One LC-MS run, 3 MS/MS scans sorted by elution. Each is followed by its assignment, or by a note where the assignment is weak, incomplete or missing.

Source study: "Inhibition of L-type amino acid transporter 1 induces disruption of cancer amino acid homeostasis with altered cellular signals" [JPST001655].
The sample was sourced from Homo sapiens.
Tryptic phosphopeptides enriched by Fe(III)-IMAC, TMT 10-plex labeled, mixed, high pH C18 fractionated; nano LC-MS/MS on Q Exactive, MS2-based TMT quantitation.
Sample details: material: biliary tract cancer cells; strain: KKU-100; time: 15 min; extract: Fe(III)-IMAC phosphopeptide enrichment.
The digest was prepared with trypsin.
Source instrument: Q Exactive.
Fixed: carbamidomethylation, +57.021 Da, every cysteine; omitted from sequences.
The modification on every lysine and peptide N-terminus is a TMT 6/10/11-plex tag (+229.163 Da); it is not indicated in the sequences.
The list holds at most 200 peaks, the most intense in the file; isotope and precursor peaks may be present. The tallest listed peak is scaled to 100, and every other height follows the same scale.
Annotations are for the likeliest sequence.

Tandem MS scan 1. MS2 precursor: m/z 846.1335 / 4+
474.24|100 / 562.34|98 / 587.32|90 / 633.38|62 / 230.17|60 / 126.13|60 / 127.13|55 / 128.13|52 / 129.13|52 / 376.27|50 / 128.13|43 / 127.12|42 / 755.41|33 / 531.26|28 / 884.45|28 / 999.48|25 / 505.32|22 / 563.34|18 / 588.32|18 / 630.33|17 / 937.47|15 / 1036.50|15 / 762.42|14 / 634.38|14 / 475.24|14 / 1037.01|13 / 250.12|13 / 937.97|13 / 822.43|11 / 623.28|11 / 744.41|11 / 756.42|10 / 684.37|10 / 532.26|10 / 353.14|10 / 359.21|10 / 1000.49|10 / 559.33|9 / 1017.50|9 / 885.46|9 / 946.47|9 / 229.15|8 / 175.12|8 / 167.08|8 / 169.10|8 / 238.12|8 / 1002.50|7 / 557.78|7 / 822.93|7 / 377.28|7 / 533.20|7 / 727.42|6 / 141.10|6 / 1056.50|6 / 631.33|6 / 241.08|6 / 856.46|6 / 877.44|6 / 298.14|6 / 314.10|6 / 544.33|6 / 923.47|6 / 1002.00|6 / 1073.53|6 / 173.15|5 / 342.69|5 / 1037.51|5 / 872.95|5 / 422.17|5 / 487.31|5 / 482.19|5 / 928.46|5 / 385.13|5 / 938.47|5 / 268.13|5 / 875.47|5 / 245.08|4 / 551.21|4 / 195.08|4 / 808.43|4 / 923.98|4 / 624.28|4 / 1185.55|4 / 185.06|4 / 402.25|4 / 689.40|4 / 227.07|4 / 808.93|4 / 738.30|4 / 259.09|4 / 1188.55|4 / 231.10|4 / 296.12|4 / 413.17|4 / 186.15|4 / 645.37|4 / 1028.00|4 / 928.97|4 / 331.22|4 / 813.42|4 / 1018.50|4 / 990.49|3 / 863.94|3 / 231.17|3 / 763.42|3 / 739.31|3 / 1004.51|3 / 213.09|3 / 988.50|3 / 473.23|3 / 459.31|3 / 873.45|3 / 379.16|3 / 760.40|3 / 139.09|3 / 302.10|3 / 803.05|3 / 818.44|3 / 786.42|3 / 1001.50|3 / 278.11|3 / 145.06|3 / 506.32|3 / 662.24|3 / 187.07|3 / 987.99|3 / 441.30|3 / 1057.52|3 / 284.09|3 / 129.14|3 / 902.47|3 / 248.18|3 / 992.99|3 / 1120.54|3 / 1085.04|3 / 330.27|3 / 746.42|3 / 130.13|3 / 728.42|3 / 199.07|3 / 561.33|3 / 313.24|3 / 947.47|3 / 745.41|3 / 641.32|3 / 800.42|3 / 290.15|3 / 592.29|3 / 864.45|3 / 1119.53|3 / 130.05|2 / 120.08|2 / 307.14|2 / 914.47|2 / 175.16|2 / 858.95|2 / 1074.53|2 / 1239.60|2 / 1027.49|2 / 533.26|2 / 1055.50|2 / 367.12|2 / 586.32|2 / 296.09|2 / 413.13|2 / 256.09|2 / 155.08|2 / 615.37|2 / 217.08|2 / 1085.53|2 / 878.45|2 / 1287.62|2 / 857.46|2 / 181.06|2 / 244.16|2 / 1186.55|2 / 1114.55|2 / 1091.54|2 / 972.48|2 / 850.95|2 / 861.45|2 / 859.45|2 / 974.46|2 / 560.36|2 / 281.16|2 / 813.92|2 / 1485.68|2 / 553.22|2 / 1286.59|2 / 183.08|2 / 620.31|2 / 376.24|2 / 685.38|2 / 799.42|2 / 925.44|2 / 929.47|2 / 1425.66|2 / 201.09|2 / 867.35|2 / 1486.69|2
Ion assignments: none
Proposed peptide: no reliable match

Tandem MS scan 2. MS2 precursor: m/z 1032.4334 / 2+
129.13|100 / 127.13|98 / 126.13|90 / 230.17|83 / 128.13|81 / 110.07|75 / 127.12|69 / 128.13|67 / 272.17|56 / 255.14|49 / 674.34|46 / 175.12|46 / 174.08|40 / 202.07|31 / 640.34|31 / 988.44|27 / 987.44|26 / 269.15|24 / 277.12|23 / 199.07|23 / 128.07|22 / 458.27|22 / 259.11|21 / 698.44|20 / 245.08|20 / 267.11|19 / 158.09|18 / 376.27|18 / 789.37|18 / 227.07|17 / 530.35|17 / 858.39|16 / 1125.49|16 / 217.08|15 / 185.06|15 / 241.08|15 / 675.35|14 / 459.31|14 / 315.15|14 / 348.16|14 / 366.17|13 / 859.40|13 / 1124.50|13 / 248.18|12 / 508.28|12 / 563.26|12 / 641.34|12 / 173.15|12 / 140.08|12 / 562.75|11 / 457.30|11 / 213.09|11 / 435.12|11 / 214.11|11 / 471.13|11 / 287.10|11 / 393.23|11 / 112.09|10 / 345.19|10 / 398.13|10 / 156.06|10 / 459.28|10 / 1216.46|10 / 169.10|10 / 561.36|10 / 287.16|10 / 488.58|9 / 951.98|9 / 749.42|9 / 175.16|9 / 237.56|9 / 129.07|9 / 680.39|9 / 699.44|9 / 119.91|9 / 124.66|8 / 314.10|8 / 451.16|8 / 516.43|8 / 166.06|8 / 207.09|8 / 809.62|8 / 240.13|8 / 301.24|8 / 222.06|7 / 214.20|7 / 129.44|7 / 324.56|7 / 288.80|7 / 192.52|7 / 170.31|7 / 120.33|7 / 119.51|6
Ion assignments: none
Proposed peptide: none found

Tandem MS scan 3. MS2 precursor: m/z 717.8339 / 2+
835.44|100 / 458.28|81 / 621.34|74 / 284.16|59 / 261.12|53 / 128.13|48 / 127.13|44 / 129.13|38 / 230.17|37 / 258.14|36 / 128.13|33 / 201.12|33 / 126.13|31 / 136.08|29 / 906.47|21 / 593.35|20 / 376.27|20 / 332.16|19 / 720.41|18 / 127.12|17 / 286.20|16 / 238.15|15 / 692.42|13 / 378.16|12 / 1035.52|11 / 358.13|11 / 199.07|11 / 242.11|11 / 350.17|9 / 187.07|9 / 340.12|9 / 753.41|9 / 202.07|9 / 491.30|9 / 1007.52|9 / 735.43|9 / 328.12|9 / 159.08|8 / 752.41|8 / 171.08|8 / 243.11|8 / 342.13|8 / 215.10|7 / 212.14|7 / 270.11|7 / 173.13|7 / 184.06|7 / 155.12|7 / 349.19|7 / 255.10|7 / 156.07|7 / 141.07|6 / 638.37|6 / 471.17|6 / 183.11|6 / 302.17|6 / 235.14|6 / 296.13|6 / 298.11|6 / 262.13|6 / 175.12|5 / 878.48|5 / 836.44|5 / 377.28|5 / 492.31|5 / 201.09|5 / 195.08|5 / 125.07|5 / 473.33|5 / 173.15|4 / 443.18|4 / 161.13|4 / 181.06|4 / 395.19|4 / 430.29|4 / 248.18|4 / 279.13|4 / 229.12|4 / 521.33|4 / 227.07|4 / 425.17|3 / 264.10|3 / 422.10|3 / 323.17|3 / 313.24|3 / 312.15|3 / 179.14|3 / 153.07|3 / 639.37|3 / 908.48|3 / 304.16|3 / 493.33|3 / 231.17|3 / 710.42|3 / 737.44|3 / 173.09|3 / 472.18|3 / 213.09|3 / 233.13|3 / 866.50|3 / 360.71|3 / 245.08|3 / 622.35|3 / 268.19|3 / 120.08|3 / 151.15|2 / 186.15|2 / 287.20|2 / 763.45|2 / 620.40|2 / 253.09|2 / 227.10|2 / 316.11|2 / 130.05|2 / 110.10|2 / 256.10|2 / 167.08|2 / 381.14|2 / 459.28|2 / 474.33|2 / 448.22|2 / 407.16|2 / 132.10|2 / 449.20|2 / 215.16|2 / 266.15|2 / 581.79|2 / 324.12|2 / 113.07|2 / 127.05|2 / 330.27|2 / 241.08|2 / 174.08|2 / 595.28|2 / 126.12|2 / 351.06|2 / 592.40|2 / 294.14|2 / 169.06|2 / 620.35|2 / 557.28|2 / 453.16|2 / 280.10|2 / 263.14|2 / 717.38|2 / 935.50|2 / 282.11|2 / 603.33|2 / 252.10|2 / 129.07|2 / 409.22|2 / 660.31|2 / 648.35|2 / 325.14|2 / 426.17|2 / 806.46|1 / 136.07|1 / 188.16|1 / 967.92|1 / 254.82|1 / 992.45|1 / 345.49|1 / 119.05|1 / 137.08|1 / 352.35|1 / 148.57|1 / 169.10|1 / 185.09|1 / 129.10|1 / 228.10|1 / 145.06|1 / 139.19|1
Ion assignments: none
Proposed peptide: no peptide assigned